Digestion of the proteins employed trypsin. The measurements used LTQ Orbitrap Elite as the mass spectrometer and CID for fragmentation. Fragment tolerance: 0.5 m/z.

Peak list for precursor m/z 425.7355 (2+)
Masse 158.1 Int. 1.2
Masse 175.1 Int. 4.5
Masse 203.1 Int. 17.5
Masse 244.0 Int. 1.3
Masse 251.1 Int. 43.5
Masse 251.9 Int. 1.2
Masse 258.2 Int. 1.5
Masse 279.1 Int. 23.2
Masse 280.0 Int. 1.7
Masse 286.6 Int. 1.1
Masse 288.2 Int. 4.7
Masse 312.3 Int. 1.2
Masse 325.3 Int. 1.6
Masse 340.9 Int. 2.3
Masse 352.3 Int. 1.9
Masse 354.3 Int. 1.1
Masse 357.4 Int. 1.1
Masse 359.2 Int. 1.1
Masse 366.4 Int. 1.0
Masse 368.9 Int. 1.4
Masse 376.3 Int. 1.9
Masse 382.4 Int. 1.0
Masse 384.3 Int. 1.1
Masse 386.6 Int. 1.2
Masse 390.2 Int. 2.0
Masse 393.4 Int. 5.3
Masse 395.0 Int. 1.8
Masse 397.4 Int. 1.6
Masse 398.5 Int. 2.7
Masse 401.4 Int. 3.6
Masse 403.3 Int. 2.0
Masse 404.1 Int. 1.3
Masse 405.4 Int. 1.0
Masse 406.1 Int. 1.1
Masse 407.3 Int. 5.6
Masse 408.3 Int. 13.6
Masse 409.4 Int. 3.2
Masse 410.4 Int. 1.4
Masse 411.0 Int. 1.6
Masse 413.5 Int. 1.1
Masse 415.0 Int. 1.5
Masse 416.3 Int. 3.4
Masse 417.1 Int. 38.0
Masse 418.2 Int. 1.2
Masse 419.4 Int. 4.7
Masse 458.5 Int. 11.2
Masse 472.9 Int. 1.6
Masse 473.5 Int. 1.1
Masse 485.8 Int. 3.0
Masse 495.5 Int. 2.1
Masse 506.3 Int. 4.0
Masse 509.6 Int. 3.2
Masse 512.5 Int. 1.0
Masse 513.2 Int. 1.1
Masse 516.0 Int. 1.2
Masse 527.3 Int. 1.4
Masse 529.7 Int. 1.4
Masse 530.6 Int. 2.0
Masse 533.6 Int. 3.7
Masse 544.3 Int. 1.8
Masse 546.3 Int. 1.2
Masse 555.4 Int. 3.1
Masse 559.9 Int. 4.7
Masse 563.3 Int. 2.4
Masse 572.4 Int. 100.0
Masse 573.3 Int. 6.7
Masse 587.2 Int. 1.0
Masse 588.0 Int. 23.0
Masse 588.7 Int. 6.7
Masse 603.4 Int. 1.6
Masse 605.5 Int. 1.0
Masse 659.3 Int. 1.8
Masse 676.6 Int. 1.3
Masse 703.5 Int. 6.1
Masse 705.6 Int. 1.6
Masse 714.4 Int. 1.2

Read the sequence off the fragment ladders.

The precursor ion (m/z 425.7355, charge 2+) has a neutral mass of 849.456 Da.

Reading the y ions from the C-terminus, with water plus a proton (19.018) as the start:
y1 175.1: +156.1 = R
y2 288.2: +113.1 = L/I
y3 401.4: +113.2 = L/I
y4 458.5: +57.1 = G
y5 572.4: +113.9 = N
y6 703.5: +131.1 = M
Difference between MH+ and the last y ion: 147.0 = F

b ladder, read from the N-terminal end, beginning with a proton (1.007):
b2 279.1: +278.1 = a gap (could be D + Y, or F + M, or M + M(+15.99), in either order)
b ion 563.3: +284.2 = a gap (could be F + H, or H + M(+15.99), or K/Q + R, in either order)
Difference between MH+ less water and the last b ion: 269.2 = a gap (could be L/I + R, in either order)

Calculated mass 849.453 Da; matched peptide FMNGLLR. Note that the steps do not separate L from I.

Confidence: 99%
Interpreted peaks: y5 (572.4); a2 (251.1); p-H2O(2+) (417.1); b2 (279.1); y4 (458.5); y5 M+1 (573.3); y6 (703.5); y2 (288.2); y1 (175.1); y3 (401.4); y5-NH3 (555.4); b5 (563.3)